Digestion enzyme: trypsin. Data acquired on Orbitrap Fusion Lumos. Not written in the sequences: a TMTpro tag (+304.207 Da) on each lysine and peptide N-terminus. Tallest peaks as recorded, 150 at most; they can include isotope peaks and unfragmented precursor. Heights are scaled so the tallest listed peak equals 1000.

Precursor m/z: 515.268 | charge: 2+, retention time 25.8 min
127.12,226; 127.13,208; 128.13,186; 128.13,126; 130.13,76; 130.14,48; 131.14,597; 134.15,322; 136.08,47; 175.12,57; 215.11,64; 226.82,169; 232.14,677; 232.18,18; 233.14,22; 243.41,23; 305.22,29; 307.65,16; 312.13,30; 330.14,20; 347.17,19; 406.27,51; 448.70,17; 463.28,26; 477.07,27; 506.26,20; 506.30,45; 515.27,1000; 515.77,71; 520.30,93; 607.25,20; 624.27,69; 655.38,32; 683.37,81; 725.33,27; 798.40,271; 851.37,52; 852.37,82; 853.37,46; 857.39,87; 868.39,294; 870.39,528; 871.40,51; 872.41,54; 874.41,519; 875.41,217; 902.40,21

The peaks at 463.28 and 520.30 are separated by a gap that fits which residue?
The gap equals 57.02 and corresponds to glycine (G), which has a residue mass of 57.02.

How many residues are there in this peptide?
Peptide length = 7 residues.

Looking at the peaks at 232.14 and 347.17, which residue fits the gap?
Taking the difference yields 115.03, in agreement with aspartate (D), residue mass 115.03.

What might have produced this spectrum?
1. TGGYDGR, almost certain, 99%

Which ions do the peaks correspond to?
175.12 = y(1)+, 232.14 = y(2)+, 347.17 = y(3)+, 624.27 = y(6)+, 406.27 = b(1)+, 463.28 = b(2)+, 520.30 = b(3)+, 683.37 = b(4)+, 798.40 = b(5)+, 215.11 = y(2)-NH3+, 330.14 = y(3)-NH3+, 607.25 = y(6)-NH3+, 655.38 = a(4)+, 506.26 = precursor-H2O++, 515.27 = precursor++, 136.08 = Y immonium, 305.22 = intact tag, 127.12 = reporter, 127.13 = reporter, 128.13 = reporter, 128.13 = reporter, 130.13 = reporter, 130.14 = reporter, 131.14 = reporter, 134.15 = reporter, 233.14 = y(2)+ isotope, 515.77 = precursor++ isotope